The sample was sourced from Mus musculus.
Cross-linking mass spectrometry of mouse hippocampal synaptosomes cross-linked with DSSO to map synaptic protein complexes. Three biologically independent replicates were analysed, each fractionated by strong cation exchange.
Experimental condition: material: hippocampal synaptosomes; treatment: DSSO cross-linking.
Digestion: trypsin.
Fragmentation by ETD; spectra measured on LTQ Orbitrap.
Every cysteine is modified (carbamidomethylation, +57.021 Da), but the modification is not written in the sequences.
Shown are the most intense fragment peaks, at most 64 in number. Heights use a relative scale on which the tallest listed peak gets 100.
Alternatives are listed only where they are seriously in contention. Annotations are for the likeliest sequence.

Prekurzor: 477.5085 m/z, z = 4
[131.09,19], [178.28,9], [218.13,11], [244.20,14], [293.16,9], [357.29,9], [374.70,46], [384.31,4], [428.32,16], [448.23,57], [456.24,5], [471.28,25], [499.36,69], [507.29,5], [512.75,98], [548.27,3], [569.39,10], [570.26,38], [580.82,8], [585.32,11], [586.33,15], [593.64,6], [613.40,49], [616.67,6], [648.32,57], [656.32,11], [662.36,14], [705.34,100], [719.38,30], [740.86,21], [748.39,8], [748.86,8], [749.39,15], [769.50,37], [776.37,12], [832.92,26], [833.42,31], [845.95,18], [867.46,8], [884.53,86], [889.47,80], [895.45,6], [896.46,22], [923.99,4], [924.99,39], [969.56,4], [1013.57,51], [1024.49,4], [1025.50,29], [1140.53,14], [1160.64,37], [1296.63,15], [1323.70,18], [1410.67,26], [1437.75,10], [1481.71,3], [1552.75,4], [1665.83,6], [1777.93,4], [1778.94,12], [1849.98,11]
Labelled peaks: z1+ +K 131.09, z2+ +S 218.13, z4+ +RP 471.28, z5+ +N 585.32, z5++ 293.16, z6+ +Y 748.39, z6++ 374.70, z7+ +F 895.45, z7++ 448.23, z8+ +E 1024.49, z8++ 512.75, z9++ +D 570.26, z10++ +R 648.32, z11++ +N 705.34, z12++ +A 740.86, z13++ +A 776.37, z14++ +L 832.92, c2+ +LI 244.20, c3+ +L 357.29, c4+ +A 428.32, c5+ +A 499.36, c6+ +N 613.40, c7+ +R 769.50, c8+ +D 884.53, c9+ +E 1013.57, c9++ 507.29, c10+ +F 1160.64, c10++ 580.82, c11+ +Y 1323.70, c11++ 662.36, c12+ +N 1437.75, c12++ 719.38, c14++ +RP 845.95, c15+ +S 1777.93, c15++ 889.47, z5+H+ 586.33, z6+H+ 749.39, z7+H+ 896.46, z8+H+ 1025.50, z9+H+ 1140.53, z10+H+ 1296.63, z11+H+ 1410.67, z12+H+ 1481.71, z13+H+ 1552.75, z14+H+ 1665.83, z14++ isotope 833.42
Proposed sequence: LILAANRDEFYNRPSK (secure, 99%)
Mods: none | Calculated mass: 1906.0061 Da | Precursor mass error: -0.6 ppm | Matched intensity: 90% | Backbone bonds with an ion: 13 of 15 | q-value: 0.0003 | Order taken from the database: R13-P14